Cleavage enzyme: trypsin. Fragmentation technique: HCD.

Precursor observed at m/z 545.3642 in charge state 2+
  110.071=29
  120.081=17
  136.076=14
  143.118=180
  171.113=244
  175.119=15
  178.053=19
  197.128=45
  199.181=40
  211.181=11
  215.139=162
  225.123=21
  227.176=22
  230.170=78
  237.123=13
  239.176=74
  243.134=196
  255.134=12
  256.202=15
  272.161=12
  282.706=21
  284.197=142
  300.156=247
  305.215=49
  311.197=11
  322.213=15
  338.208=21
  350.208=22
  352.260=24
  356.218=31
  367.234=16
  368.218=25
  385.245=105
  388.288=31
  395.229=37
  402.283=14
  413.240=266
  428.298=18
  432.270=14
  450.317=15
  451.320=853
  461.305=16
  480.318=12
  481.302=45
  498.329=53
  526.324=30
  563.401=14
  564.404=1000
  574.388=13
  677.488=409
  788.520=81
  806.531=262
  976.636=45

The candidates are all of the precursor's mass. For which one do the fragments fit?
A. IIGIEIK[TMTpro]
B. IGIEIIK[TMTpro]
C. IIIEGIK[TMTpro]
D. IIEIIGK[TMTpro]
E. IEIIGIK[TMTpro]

B, peptide IGIEIIK[TMTpro]. Matched b and y fragment ions: 7 for A, 9 for B, 5 for C, 4 for D and 6 for E.

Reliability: very high
Ion assignments:
| m/z | ion |
|---|---|
| 143.118 | a(2) |
| 171.113 | b(2) |
| 199.181 | int II-CO |
| 215.139 | int IE-CO |
| 225.123 | int IE-H2O |
| 227.176 | int II |
| 243.134 | int IE |
| 256.202 | a(3) |
| 284.197 | b(3) |
| 300.156 | int GIE |
| 305.215 | tag ion |
| 338.208 | int IEI-H2O |
| 356.218 | int IEI |
| 385.245 | a(4) |
| 395.229 | b(4)-H2O |
| 413.240 | b(4) |
| 451.320 | y(1) |
| 498.329 | a(5) |
| 526.324 | b(5) |
| 564.404 | y(2) |
| 677.488 | y(3) |
| 788.520 | y(4)-H2O |
| 806.531 | y(4) |
| 976.636 | y(6) |